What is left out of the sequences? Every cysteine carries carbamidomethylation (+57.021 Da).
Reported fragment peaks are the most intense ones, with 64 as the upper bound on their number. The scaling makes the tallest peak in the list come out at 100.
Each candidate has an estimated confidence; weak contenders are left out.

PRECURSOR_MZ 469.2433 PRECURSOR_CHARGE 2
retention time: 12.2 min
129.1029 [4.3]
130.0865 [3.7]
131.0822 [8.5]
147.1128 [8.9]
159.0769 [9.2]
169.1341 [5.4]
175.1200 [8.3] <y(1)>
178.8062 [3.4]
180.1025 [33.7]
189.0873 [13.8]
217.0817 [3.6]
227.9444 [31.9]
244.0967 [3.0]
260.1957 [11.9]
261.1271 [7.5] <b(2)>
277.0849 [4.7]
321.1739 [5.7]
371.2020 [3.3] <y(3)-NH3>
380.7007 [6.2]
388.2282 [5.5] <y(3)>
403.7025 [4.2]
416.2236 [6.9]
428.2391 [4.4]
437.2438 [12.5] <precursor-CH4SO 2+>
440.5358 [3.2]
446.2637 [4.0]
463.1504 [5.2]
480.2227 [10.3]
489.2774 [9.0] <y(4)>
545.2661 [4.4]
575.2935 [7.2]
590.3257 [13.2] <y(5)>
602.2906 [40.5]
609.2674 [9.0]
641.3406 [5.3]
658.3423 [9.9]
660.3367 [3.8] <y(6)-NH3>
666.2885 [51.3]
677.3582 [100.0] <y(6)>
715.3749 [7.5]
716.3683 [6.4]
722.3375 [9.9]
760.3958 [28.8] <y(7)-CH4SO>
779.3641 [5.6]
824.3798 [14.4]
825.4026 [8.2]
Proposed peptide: IM[Oxidation]STTNVR 99%
Theoretical neutral mass: 936.4699 Da
Bonds covered: 5 of 7
Observed mass: 936.472 Da
Order not fixed by the main ion series: I1-M2, N6-V7

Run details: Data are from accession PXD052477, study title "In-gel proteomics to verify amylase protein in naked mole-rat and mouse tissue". Species listed for the study: Mus musculus and Heterocephalus glaber. The sample: extract: in-gel tryptic digest. Digestion of the proteins employed trypsin. Instrument: Orbitrap Exploris 480 (fragmentation by HCD).